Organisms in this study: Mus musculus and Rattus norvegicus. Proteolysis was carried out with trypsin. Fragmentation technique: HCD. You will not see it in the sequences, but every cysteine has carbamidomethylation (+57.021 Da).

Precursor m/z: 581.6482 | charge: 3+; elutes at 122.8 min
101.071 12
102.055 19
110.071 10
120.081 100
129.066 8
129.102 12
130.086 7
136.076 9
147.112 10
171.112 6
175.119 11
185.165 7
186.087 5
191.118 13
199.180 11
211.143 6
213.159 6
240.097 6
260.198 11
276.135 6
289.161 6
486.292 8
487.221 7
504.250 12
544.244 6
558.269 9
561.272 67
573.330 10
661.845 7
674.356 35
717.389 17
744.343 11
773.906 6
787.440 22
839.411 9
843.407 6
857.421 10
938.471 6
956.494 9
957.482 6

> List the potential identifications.
LGSLEEDLVLIGNTGGR, firm, 99%

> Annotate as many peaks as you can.
102.055  Imm-E
171.112  b2+
175.119  y1+
185.165  internal LV-CO
213.159  internal LV
289.161  y3+
487.221  y5-NH3+
504.250  y5+
544.244  y6-NH3+
561.272  y6+
674.356  y7+
744.343  b7+
787.440  y8+
839.411  b8-H2O+
857.421  b8+
956.494  b9+
957.482  b9+ isotope

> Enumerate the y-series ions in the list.
y1, y3, y5, y6, y7 and y8.

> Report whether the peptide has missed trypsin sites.
Missed cleavages: none.